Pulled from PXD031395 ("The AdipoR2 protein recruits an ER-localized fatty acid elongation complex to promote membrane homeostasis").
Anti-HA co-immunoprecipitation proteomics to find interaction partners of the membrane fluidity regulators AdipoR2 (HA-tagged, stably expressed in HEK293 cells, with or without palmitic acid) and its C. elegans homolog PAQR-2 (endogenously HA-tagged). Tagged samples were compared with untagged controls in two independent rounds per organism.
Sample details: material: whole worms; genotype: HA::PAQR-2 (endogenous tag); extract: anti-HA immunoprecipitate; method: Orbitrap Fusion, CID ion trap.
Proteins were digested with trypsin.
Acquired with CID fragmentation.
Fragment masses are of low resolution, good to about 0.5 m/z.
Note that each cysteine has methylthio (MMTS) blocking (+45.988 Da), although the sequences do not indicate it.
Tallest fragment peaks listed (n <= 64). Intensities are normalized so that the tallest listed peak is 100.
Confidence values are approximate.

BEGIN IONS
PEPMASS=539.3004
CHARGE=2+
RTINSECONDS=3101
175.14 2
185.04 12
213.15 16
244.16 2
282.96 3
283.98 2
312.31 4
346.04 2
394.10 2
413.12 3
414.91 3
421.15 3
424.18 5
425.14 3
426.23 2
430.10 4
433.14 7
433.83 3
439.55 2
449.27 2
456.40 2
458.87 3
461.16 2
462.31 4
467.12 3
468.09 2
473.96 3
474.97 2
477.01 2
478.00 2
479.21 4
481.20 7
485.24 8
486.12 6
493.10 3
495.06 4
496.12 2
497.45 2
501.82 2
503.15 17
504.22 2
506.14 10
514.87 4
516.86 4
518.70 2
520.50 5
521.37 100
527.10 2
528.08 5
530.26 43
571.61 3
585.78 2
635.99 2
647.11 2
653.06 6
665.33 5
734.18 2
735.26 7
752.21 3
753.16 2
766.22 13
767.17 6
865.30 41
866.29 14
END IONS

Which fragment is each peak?
175.14 (y1 +R), 421.15 (y3 +FV), 665.33 (y5 +DE), 766.22 (y6 +T), 865.30 (y7 +V), 213.15 (b2 +VI), 312.31 (b3 +V), 413.12 (b4 +T), 185.04 (a2), 530.26 (p-H2O++), 767.17 (y6 13C), 866.29 (y7 13C)

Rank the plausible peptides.
VIVTDEFVR
Reliability: 98%

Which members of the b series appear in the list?
b2, b3 and b4.

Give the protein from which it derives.
DOMON domain-containing protein (CELE_F41D9.2, A8WFM5, Caenorhabditis elegans), residues 81 to 89.